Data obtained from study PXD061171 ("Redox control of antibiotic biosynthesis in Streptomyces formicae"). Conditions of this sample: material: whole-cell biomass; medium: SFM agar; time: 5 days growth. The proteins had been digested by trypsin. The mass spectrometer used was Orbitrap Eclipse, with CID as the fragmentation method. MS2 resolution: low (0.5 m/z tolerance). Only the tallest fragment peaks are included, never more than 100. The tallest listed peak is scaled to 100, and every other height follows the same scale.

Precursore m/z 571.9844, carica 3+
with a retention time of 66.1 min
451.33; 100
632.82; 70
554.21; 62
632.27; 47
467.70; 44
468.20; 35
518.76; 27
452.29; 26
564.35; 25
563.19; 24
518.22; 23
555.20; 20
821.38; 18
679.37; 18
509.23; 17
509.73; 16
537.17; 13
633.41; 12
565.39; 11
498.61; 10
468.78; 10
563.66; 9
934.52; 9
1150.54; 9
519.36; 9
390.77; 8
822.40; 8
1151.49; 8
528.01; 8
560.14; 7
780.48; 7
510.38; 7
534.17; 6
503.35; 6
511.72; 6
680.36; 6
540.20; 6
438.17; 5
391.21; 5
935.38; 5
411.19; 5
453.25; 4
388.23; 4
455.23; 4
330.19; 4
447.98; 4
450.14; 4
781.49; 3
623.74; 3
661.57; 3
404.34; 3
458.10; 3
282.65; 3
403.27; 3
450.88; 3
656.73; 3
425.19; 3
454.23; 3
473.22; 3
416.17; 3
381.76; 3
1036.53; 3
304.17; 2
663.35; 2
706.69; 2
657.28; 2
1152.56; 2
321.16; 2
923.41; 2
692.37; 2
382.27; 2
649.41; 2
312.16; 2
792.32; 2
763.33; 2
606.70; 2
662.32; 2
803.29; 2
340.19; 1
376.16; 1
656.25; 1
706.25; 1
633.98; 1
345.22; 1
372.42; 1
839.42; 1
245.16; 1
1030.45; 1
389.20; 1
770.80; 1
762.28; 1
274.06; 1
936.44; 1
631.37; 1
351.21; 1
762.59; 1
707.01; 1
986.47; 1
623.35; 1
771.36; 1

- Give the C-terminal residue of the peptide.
  It is lysine (K).

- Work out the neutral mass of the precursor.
  A neutral mass of 1712.931 Da follows from (m/z − 1.00728) × 3.

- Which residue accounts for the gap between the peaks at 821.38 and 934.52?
  That is a gap of 113.14, so it matches leucine or isoleucine (L/I) (residue mass 113.08).

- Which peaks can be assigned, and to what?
  451.33 y1 | 564.35 y2 | 679.37 y3 | 780.48 y4 | 390.77 y4++ | 511.72 y6++ | 563.19 b2 | 821.38 b4 | 411.19 b4++ | 934.52 b5 | 467.70 b5++ | 518.22 b6++ | 1150.54 b7 | 632.82 b8++ | 509.23 b6-H2O++ | 452.29 y1 iso1 | 565.39 y2 iso1 | 680.36 y3 iso1 | 781.49 y4 iso1 | 822.40 b4 iso1 | 935.38 b5 iso1

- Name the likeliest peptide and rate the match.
  1) [TMTpro]-EEEEITDLK[TMTpro] | firm

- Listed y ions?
  y1, y2, y3, y4 and y6.

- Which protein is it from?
  FtsK/SpoIIIE family protein, putative EssC component of Type VII secretion system (KY5_4642c, A0A291QD03), residues 1016 to 1024.

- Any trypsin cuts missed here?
  No, none.